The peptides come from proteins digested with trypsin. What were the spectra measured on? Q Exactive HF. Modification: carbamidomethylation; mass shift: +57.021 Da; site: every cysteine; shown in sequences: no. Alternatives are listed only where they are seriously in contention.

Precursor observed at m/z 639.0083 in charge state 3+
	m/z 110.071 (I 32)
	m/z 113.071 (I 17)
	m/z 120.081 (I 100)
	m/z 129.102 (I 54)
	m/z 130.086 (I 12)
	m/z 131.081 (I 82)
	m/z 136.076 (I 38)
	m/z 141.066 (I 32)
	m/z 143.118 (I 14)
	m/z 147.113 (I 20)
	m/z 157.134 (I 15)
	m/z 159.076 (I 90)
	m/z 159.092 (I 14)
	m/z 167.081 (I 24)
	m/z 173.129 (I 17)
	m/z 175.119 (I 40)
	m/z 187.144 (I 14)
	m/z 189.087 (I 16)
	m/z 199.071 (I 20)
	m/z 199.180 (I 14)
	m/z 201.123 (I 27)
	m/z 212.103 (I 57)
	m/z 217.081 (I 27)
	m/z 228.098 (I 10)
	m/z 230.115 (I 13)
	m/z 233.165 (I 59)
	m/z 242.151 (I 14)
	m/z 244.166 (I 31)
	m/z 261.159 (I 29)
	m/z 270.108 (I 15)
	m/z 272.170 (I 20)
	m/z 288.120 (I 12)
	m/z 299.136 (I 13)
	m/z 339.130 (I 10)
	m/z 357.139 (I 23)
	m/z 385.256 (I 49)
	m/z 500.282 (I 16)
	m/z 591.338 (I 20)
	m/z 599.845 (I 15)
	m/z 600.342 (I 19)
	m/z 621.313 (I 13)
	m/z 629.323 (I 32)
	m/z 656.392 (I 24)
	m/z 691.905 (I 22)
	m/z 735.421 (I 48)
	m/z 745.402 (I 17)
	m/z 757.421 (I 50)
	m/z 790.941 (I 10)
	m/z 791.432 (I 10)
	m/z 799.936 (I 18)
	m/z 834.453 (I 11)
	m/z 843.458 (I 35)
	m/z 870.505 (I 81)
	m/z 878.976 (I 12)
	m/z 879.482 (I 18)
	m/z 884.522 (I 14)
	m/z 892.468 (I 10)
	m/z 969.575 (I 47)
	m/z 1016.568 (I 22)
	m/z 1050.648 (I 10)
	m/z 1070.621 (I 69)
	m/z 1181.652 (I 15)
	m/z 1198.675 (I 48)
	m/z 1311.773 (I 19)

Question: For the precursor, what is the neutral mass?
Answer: Computed: 1914.003 Da. Method: (m/z − 1.00728) × 3.

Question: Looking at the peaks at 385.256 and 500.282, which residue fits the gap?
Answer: The match is aspartate (D): gap 115.026, residue mass 115.027.

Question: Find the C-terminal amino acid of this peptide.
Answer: R = arginine.

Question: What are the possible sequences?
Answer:
1. ASASESALQTVIKEDLPR: 99%

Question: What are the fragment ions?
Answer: 159.08 b2, 131.08 a2, 870.51 y7, 1070.62 y9, 212.10 b3-H2O, 757.42 y6, 385.26 y3, 735.42 y13++, 1198.68 y10, 969.58 y8, 175.12 y1, 843.46 y15++, 629.32 y5, 141.07 b2-H2O, 217.08 internal-SE, 201.12 internal-TV, 656.39 y11++, 691.91 y12++, 272.17 y2, 199.07 internal-SE-H2O, 1311.77 y11, 600.34 y10++ 13C, 799.94 y14++, 879.48 y16++ 13C, 173.13 internal-TV-CO, 500.28 y4, 189.09 internal-SE-CO, 270.11 internal-ASE-H2O, 1181.65 y10-NH3, 599.85 y10++, 242.15 internal-LQ, 230.12 b3, 299.14 b4-H2O, 288.12 internal-ASE, 878.98 y16++, 834.45 y15-H2O++, 791.43 y14-NH3++, 790.94 y14-H2O++